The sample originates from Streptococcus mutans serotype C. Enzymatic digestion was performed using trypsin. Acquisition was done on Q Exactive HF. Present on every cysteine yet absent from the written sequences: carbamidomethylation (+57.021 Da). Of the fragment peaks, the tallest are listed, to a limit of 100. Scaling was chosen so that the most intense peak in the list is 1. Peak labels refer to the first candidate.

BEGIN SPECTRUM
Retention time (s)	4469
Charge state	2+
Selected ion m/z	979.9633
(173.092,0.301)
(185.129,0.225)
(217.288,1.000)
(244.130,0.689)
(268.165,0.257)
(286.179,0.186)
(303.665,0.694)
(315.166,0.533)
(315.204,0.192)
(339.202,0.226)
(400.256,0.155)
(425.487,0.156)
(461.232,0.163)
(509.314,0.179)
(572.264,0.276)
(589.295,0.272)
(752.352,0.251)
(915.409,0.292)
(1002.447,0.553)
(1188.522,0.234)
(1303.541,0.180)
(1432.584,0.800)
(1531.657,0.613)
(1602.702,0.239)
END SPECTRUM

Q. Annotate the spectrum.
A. 173.092 int. AT, 185.129 b2+, 244.130 int. ATA, 268.165 b3-H2O+, 286.179 b3+, 315.166 y3-NH3+, 339.202 b4-H2O+, 461.232 y4+, 509.314 b6-H2O+, 572.264 y5-NH3+, 589.295 y5+, 752.352 y6+, 915.409 y7+, 1002.447 y8+, 1188.522 y9+, 1303.541 y10+, 1432.584 y11+, 1531.657 y12+, 1602.702 y13+

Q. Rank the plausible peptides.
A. LATAAVEDWSYYQENAK
ID confidence: 99%

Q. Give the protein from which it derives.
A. Histidinol-phosphate aminotransferase (hisC, Q8DTQ4), residues 247 to 263.

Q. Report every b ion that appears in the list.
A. b2 and b3.

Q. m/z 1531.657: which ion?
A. Assignment for m/z 1531.657: y12+, i.e. the last 12 residues (VEDWSYYQENAK), charge 1+.

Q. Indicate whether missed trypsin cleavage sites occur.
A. There are none.